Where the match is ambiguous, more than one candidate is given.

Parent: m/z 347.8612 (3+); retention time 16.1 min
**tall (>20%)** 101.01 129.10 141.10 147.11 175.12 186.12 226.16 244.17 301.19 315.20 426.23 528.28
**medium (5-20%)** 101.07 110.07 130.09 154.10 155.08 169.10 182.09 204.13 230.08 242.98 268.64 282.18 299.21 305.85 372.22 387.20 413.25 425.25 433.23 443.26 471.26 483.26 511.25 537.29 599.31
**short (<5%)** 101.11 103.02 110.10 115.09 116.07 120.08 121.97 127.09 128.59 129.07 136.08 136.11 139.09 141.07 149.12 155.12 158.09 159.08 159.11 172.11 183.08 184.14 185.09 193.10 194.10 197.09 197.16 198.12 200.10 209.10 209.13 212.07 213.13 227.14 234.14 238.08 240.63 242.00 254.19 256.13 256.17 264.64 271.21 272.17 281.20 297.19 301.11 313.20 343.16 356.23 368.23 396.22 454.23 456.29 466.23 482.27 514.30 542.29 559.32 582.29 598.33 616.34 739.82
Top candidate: [Carbamidomethyl]-KLNDAQAPK
Probability: 85%
Competing matches: K[Carbamidomethyl]LNDAQAPK (prob. 5%)
These differ only in where the modification sits.
Mods: carbamidomethylation on the N-terminus
Elemental formula: C44H76N14O15
Calculated monoisotopic mass: 1040.5615 Da
Explained intensity: 62%
Bond coverage: 8 of 8
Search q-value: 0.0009
Protein: Immunoglobulin G-binding protein A (spa, P38507)
Marked peaks (top candidate): imm Q 101.07 | imm K 101.11 | y1-H2O 129.10 | y1-NH3 130.09 | b2-H2O++ 141.10 | y1 147.11 | internal-AP 169.10 | internal-AQ-CO 172.11 | b1 186.12 | b3-H2O++ 198.12 | internal-AQ 200.10 | y2-H2O 226.16 | y2-NH3 227.14 | internal-ND 230.08 | y2 244.17 | b4-NH3++ 256.13 | b4++ 264.64 | a2 271.21 | b2-H2O 281.20 | b2-NH3 282.18 | y3-H2O 297.19 | b2 299.21 | internal-NDA 301.11 | y3 315.20 | internal-LND 343.16 | b3-NH3 396.22 | b3 413.25 | y4-H2O 425.25 | y4-NH3 426.23 | y4 443.26 | b4-NH3 511.25 | y5 514.30 | b4 528.28 | b5-NH3 582.29 | b5 599.31

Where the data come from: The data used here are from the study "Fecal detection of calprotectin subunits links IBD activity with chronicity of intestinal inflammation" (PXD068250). Species: Homo sapiens. Proteins were proteolysed with trypsin. Fragmentation by HCD; spectra measured on Orbitrap Eclipse.